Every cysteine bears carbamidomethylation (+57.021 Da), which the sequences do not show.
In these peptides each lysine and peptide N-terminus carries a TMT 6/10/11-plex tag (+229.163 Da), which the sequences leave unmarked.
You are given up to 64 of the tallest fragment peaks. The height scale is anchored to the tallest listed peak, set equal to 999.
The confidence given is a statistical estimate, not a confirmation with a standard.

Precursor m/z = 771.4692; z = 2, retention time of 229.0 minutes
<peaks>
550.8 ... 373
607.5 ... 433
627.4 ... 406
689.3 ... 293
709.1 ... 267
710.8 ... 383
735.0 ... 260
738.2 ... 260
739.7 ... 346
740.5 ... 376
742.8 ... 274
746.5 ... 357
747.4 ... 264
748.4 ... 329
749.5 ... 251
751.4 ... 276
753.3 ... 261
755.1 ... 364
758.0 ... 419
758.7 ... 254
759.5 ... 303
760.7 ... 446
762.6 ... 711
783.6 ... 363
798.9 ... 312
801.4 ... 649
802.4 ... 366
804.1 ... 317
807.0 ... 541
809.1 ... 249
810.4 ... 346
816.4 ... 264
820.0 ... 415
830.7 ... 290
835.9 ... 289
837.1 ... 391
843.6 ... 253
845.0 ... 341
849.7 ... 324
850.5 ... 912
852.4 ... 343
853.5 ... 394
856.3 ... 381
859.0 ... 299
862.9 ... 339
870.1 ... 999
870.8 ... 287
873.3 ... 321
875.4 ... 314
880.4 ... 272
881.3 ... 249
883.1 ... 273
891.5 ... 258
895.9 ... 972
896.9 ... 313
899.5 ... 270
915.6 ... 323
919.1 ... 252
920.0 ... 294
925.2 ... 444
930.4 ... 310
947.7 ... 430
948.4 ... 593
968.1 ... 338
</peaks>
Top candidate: unidentified
Neutral mass: 1540.924 Da

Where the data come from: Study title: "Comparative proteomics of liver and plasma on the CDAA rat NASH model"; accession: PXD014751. Sample source (organism): Rattus norvegicus. Sample details: strain: Han Wistar (RjHan:WI); time: 12 weeks on diet; diet: CDAA and CSAA animals mixed in one TMT plex. The digestion used trypsin. Mass spectrometer Orbitrap Fusion Lumos, fragmentation CID. Fragment masses are of low resolution, good to about 0.5 m/z.